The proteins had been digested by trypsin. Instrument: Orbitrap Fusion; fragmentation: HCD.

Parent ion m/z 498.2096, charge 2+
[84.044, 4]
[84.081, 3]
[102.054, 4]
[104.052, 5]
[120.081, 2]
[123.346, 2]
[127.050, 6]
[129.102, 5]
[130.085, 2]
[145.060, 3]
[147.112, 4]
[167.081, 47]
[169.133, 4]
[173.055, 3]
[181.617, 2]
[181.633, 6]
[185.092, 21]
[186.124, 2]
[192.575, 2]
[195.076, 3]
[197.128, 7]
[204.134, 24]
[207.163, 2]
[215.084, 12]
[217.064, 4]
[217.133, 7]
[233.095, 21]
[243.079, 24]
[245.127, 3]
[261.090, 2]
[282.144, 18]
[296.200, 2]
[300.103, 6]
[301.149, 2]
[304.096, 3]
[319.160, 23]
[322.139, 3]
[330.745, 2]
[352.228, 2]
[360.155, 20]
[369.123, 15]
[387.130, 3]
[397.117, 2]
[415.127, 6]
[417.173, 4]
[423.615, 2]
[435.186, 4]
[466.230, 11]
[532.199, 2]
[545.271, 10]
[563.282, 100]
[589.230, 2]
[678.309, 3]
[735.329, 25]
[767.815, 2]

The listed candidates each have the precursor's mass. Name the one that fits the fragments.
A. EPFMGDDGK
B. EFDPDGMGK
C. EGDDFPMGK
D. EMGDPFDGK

D
Count the b and y ions that match: 3 for A, 3 for B, 2 for C and 9 for D.

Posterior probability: 0.99
Assigned peaks:
imm E-18	84.044
imm K-17	84.081
a1	102.054
imm M	104.052
imm F	120.081
y1-18	129.102
y1-17	130.085
GD-28 internal	145.060
y1	147.112
GD internal	173.055
y2-18	186.124
y2	204.134
PF-28 internal	217.133
a2	233.095
b2-18	243.079
PF internal	245.127
b2	261.090
y5^2	282.144
b3-18	300.103
y3-18	301.149
MGD internal	304.096
y3	319.160
DPF internal	360.155
b4-18	415.127
GDPF internal	417.173
y4	466.230
y5-18	545.271
y5	563.282
y6	678.309
y7	735.329